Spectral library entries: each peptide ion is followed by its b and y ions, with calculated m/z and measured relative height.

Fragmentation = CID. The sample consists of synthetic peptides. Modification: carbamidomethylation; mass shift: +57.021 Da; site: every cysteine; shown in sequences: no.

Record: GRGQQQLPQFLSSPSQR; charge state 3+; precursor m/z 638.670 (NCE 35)
200.109 1 b4(2+)
214.130 1 b2
244.135 1 y4(2+)
264.138 1 b5(2+)
271.151 1 b3
287.651 1 y5(2+)
303.178 1 y2
328.167 1 b6(2+)
331.167 1 y6(2+)
384.709 11 b7(2+)
387.709 1 y7(2+)
390.210 2 y3
399.210 2 b4
433.236 3 b8(2+)
461.243 3 y8(2+)
487.262 30 y4
497.265 13 b9(2+)
525.272 1 y9(2+)
527.268 2 b5
570.799 35 b10(2+)
574.294 95 y5
627.341 100 b11(2+)
630.341 10 y11(2+)
655.327 5 b6
661.326 61 y6
670.857 32 b12(2+)
694.370 1 y12(2+)
714.373 27 b13(2+)
758.399 1 y13(2+)
762.900 1 b14(2+)
768.411 38 b7
774.410 19 y7
806.416 1 b15(2+)
822.429 1 y14(2+)
850.939 1 y15(2+)
870.445 3 b16(2+)
921.479 12 y8
993.522 3 b9
1049.537 2 y9
1140.591 1 b10
1146.590 13 y10
1253.675 1 b11
1259.674 1 y11
1340.707 1 b12
1387.733 1 y12
1427.739 1 b13

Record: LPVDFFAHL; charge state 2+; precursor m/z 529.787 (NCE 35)
211.144 5 b2
269.161 3 y2
310.213 3 b3
317.671 1 y5(2+)
340.198 2 y3
375.184 1 y6(2+)
425.239 7 b4
464.240 28 b8(2+)
473.245 100 y8(2+)
487.266 4 y4
572.308 1 b5
634.335 9 y5
719.376 1 b6
749.362 17 y6
790.413 5 b7
848.430 19 y7
927.472 1 b8
945.483 6 y8

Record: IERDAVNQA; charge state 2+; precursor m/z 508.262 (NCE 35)
218.114 8 y2
243.134 15 b2
332.156 23 y3
342.687 1 b6(2+)
387.199 1 y7(2+)
399.235 11 b3
431.225 4 y4
451.720 1 y8(2+)
463.738 100 b8(2+)
502.262 1 y5
514.262 1 b4
585.299 6 b5
617.289 3 y6
684.367 54 b6
773.390 9 y7
798.410 24 b7
902.433 1 y8
926.469 1 b8

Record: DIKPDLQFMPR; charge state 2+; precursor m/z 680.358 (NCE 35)
229.118 1 b2
272.172 2 y2
285.150 1 b5(2+)
357.213 1 b3
403.212 2 y3
454.266 1 b4
479.256 1 b8(2+)
502.255 5 y8(2+)
550.281 3 y4
566.303 36 y9(2+)
569.293 3 b5
622.845 44 y10(2+)
678.339 1 y5
791.423 9 y6
810.436 1 b7
906.450 2 y7
957.504 1 b8
1003.503 100 y8
1088.544 2 b9
1131.598 2 y9
1185.597 1 b10
1244.682 1 y10

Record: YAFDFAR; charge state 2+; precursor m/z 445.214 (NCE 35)
175.119 1 y1
235.108 33 b2
246.156 2 y2
328.164 4 y5(2+)
363.682 1 y6(2+)
382.176 5 b3
393.224 8 y3
497.203 4 b4
508.251 18 y4
644.271 1 b5
655.320 100 y5
715.309 1 b6
726.357 9 y6

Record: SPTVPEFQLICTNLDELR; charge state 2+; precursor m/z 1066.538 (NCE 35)
385.208 10 b4
417.246 7 y3
482.261 1 b5
532.273 7 y4
567.285 1 y9(2+)
611.304 2 b6
645.357 6 y5
758.372 4 b7
759.400 12 y6
761.390 2 y12(2+)
825.911 1 y13(2+)
860.447 15 y7
874.438 97 y14(2+)
886.430 6 b8
923.972 13 y15(2+)
974.496 3 y16(2+)
999.515 9 b9
1020.478 53 y8
1112.599 11 b10
1133.562 25 y9
1246.646 18 y10
1272.629 4 b11
1373.677 3 b12
1374.705 13 y11
1487.720 2 b13
1521.773 5 y12
1600.804 2 b14
1650.816 2 y13
1715.831 2 b15
1747.868 100 y14
1844.874 1 b16
1846.937 2 y15
1947.984 1 y16
1957.958 2 b17

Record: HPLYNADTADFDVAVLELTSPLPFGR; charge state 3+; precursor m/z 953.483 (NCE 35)
313.158 1 b5(2+)
379.209 1 y3
406.190 1 b7(2+)
476.262 14 y4
492.233 1 b9(2+)
494.285 1 y9(2+)
511.266 1 b4
589.346 2 y5
615.348 1 y11(2+)
623.280 1 b11(2+)
625.309 1 b5
686.398 47 y6
696.346 1 b6
700.401 1 y13(2+)
730.328 2 b13(2+)
765.847 6 b14(2+)
773.430 84 y7
807.448 1 y15(2+)
811.373 1 b7
815.381 11 b15(2+)
871.923 10 b16(2+)
874.478 16 y8
880.983 2 y16(2+)
912.421 2 b8
936.444 18 b17(2+)
938.496 4 y17(2+)
983.458 5 b9
987.562 6 y9
992.986 22 b18(2+)
1043.510 100 b19(2+)
1087.026 19 b20(2+)
1098.485 3 b10
1116.605 3 y10
1117.571 4 y21(2+)
1135.552 2 b21(2+)
1174.592 3 y22(2+)
1192.094 24 b22(2+)
1229.689 2 y11
1240.621 1 b23(2+)
1245.553 1 b11
1312.666 2 y24(2+)
1314.155 3 b24(2+)
1328.757 1 y12
1342.666 2 b25(2+)
1360.580 1 b12
1399.794 1 y13
1459.649 1 b13
1498.863 1 y14
1530.686 1 b14
1613.890 1 y15
1629.754 1 b15
1742.838 1 b16
1760.958 1 y16
1984.965 1 b18